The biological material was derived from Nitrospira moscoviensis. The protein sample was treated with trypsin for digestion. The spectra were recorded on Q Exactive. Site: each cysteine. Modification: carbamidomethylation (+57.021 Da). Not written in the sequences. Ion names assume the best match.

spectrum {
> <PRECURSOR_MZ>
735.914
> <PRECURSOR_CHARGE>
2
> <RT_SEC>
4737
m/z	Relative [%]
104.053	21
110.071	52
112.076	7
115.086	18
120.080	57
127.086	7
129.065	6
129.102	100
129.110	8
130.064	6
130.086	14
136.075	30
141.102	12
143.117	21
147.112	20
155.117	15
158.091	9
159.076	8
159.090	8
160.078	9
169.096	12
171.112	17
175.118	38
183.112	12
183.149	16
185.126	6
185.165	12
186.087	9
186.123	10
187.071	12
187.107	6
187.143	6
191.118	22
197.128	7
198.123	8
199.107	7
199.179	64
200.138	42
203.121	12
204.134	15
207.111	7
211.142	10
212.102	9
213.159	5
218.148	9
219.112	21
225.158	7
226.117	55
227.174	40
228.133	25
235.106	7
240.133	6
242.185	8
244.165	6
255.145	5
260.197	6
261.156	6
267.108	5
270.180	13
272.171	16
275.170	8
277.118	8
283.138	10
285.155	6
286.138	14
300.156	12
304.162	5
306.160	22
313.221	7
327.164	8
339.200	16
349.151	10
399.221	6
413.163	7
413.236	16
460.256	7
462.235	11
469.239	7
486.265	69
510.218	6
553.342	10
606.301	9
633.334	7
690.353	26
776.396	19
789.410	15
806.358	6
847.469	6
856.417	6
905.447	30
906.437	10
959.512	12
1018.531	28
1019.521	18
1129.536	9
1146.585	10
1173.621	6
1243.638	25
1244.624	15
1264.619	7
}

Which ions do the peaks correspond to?
m/z 147.11: y1
m/z 204.13: y2
m/z 275.17: y3
m/z 486.27: y5
m/z 633.33: y6
m/z 690.35: y7
m/z 1173.62: y12
m/z 227.17: b2
m/z 413.24: b4
m/z 129.10: y1-H2O
m/z 130.09: y1-NH3
m/z 186.12: y2-H2O
m/z 187.11: y2-NH3
m/z 469.24: y5-NH3
m/z 199.18: a2
m/z 270.18: int. VGL
m/z 283.14: int. PNA
m/z 286.14: int. ADV
m/z 300.16: int. LAD
m/z 304.16: int. VGF
m/z 399.22: int. LADV
m/z 120.08: immonium F

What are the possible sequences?
LLADVGLVGFPNAGK, 99%

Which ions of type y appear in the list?
y1, y2, y3, y5, y6, y7 and y12.